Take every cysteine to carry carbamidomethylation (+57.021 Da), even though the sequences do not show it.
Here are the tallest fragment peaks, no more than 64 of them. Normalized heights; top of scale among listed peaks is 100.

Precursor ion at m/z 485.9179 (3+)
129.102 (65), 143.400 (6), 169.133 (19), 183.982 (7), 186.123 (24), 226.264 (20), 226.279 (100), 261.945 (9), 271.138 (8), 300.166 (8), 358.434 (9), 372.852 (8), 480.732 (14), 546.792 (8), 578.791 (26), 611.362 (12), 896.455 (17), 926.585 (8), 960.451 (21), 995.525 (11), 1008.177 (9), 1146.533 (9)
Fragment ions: 186.12 [b2] | 300.17 [b3] | 480.73 [y8 2+] | 546.79 [y10-CH4SO 2+] | 578.79 [y10 2+] | 611.36 [y5] | 896.46 [y8-CH4SO] | 960.45 [y8] | 995.53 [y9-CH4SO]
First choice: GKNPVSM(ox)DHLSVR
Match confidence: 0.90
Modifications: oxidation on M7; Theoretical neutral mass: 1454.7300 Da; Cleavages seen: 4 of 12; Protein's organism: Chlamydomonas reinhardtii; Observed mass: 1454.732 Da; Order not shown by the fragments: G1-K2, P4-V5, S6-D8, H9-R13

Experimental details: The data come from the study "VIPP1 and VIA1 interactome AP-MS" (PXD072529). Organisms in this study: Synechocystis sp. PCC 6803 and Chlamydomonas reinhardtii. The sample: extract: co-immunoprecipitation eluate, in-gel trypsin digest. The digest was prepared with trypsin. Dissociation method: HCD.